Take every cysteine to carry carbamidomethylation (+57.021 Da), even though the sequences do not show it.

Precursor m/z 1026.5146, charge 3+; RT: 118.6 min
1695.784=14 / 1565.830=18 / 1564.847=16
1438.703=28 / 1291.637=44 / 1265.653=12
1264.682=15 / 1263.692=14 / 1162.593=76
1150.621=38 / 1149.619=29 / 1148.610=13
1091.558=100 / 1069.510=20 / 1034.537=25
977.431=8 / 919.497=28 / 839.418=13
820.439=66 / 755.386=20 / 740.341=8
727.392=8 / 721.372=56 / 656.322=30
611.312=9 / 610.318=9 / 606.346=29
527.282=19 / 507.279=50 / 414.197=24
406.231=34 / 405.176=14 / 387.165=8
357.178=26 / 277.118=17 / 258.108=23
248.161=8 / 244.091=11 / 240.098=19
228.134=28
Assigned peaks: 248.161: y2 +TK; 406.231: y4 +GT; 507.279: y5 +T; 606.346: y6 +V; 721.372: y7 +D; 820.439: y8 +V; 919.497: y9 +V; 1034.537: y10 +D; 1091.558: y11 +G; 1162.593: y12 +A; 1291.637: y13 +E; 1438.703: y14 +F; 228.134: b2 +NI; 357.178: b3 +E; 414.197: b4 +G; 527.282: b5 +L; 656.322: b6 +E; 755.386: b7 +V; 1069.510: b10 +GQE; 240.098: internal-QE-H2O; 244.091: internal-AGD; 258.108: internal-QE; 277.118: internal-FE; 387.165: internal-EQF-H2O; 405.176: internal-EQF
What it could be:
#1 NIEGLEVGQEITVEQFEAGDVVDVTGTTK	99%
PTMs: none; Precursor mass error: +4.3 ppm; Explained intensity: 78%; Cleavages seen: 19 of 28; From protein: Large ribosomal subunit protein uL3 (rplC, Q8DS16); Location: 85-113; Observed mass: 3076.522 Da; Residues whose order the peaks leave open: N1-I2, G8-E10, I11-Q15, G26-T27, T28-K29

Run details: Sample species: Streptococcus mutans serotype C. Peptides were generated by digestion with trypsin. Analysis was carried out on Q Exactive HF.